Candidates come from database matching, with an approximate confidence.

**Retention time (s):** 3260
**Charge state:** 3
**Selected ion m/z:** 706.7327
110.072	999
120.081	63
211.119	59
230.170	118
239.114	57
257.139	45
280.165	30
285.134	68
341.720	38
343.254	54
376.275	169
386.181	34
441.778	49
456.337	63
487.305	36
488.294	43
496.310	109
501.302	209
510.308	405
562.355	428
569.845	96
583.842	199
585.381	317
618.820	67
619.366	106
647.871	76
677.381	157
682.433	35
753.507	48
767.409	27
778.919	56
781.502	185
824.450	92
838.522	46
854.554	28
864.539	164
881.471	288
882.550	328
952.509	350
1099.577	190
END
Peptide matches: {"(+229.16)-LLEPVTHFAGFDWK(+229.16)": "99%"}
Formula: C97[13C]8H154N20[15N]2O24 | Mass error: +2.2 ppm | From protein: Ferrous iron transport protein B (feoB, A0ABX6NLI3) | Position in protein: 675-688 | Protein's organism: Oceanidesulfovibrio marinus
What each peak is:
mz,ion
376.275,y1
562.355,y2
677.381,y3
824.450,y4
881.471,y5
952.509,y6
1099.577,y7
618.820,y8(2+)
767.409,y11(2+)
343.254,b1
456.337,b2
585.381,b3
682.433,b4
781.502,b5
882.550,b6
510.308,b7(2+)
583.842,b8(2+)
619.366,b9(2+)
647.871,b10(2+)
778.919,b12(2+)
864.539,b6-H2O
501.302,b7-H2O(2+)
753.507,a5
854.554,a6
211.119,internal-TH-CO
239.114,internal-TH
257.139,internal-HF-CO
285.134,internal-HF
386.181,internal-THF
110.072,H immonium
120.081,F immonium
230.170,whole tag

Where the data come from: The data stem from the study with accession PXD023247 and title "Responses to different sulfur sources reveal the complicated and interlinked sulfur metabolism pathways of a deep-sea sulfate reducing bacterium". The sample under study is from Oceanidesulfovibrio marinus. Recorded for this sample: run type: fraction series; strain: CS1; material: cells. Cleaved with trypsin. MS2 spectra: HCD, acquired on Q Exactive Plus.